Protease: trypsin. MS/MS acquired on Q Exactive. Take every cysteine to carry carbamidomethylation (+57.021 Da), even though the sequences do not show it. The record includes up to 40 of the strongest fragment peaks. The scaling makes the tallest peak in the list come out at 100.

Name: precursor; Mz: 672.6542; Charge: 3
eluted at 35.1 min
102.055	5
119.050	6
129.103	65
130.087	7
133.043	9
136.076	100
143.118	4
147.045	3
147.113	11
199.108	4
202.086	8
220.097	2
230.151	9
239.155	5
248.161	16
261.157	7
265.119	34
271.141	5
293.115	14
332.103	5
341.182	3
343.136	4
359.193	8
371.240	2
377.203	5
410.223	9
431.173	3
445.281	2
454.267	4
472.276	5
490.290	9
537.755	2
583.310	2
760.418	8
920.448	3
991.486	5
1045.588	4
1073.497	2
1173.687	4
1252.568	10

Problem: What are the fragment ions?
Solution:
147.11 → y1
248.16 → y2
377.20 → y3
490.29 → y4
760.42 → y7
920.45 → y8
991.49 → y9
1252.57 → y11
293.12 → b2
129.10 → y1-18
130.09 → y1-17
230.15 → y2-18
359.19 → y3-18
472.28 → y4-18
265.12 → a2
271.14 → internal GNV
332.10 → internal CGN
431.17 → internal CGNV
102.06 → imm. E
133.04 → imm. C(cam)
136.08 → imm. Y

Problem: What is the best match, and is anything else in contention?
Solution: YEETKITCACGNVIETK, probability 99%

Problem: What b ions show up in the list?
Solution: b2.

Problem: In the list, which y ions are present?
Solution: y1, y2, y3, y4, y7, y8, y9 and y11.

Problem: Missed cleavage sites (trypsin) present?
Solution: After K5; 1 in total.